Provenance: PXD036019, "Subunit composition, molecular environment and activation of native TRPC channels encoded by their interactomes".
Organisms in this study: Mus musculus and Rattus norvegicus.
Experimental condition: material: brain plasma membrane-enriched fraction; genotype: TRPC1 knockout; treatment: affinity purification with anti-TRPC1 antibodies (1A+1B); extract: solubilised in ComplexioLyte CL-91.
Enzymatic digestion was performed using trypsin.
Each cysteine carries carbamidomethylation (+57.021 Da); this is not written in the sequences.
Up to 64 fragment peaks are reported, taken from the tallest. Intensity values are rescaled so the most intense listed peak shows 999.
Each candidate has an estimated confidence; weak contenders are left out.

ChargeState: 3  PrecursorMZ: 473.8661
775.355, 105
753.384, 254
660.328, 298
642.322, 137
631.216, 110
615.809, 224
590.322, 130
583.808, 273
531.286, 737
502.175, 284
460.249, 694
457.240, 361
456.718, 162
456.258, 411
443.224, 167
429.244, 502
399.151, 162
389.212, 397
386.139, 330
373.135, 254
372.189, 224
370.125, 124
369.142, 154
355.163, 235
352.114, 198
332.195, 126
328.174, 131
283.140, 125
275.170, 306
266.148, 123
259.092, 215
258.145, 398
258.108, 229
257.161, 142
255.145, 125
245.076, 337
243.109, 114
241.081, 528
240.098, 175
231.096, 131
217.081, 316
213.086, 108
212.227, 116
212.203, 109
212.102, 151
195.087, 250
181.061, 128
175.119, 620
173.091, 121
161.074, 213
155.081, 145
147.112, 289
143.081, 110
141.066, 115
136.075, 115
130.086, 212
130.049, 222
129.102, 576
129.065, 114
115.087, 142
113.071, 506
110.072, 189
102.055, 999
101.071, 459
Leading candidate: DEQEEEEAANQK
Estimated probability: 0.99
Molecular formula: C55H86N16O28
Theoretical neutral mass: 1418.5797 Da
Precursor mass error: -2.3 ppm
Explained intensity: 45%
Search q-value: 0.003
Neutral mass: 1418.576 Da
Order not shown by the fragments: D1-E2
Marked peaks: immonium Q = 101.071, immonium E = 102.055, y_1-H2O = 129.102, y_1-NH3 = 130.086, y_1 = 147.112, a_2 = 217.081, b_2 = 245.076, y_2-H2O = 257.161, y_2-NH3 = 258.145, y_5²⁺ = 266.148, y_2 = 275.170, y_3-NH3 = 372.189, b_3 = 373.135, y_3 = 389.212, y_4-NH3 = 443.224, y_4 = 460.249, b_4 = 502.175, y_5 = 531.286, b_5 = 631.216, y_6-H2O = 642.322, y_6 = 660.328